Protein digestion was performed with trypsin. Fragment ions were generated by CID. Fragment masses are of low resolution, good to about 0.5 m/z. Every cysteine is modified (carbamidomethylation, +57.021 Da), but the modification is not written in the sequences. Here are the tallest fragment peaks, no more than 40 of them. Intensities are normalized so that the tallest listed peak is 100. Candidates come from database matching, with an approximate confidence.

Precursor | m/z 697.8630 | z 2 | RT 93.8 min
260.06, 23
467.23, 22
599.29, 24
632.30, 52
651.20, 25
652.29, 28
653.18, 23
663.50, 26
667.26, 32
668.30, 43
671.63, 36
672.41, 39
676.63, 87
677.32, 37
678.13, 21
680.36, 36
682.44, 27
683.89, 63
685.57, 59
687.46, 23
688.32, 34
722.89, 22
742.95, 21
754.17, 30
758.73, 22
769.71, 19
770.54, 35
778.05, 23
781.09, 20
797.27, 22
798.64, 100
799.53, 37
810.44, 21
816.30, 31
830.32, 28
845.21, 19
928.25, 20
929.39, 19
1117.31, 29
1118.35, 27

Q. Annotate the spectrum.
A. 260.06 (y2 +KL), 652.29 (y6), 928.25 (y8 +FE), 467.23 (b4), 830.32 (b7 +FES), 632.30 (b11 2+)

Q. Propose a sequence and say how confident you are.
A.
1. (-17.03)-QLLEFESFSAKL [near certain]

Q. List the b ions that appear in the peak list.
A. b4, b7 and b11.

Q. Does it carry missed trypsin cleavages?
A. 1 in total, after K11.

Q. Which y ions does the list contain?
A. y2, y6 and y8.

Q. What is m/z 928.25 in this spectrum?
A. That peak, m/z 928.25, is y8: the last 8 residues (FESFSAKL), charge 1+.